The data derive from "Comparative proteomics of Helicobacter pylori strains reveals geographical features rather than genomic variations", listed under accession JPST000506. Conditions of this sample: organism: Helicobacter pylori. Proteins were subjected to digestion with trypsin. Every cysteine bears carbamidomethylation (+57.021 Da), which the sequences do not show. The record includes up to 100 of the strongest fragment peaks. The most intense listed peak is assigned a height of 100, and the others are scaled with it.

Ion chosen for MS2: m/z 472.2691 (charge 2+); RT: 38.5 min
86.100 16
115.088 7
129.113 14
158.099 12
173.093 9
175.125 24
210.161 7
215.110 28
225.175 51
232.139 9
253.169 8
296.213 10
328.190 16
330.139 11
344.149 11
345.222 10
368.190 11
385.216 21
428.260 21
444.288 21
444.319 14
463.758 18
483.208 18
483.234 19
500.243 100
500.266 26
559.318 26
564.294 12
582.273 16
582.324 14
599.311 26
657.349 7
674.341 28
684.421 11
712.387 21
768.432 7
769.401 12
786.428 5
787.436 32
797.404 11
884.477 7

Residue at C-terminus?
Residue: arginine (R).

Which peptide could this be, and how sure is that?
#1 RIDDVIGR (confidence 0.99)

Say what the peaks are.
b4 = 500.24, y2-NH3 = 215.11, y6 = 674.34, b5 = 599.31, y5 = 559.32, b3 = 385.22, y4 = 444.29, b6 = 712.39, p-NH3++ = 463.76, a1 = 129.11, b3-NH3 = 368.19, y3 = 345.22, y2 = 232.14

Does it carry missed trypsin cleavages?
1, namely after R1.

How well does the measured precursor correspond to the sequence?
The calculated m/z comes out at 472.2696, for an error of -1.1 ppm.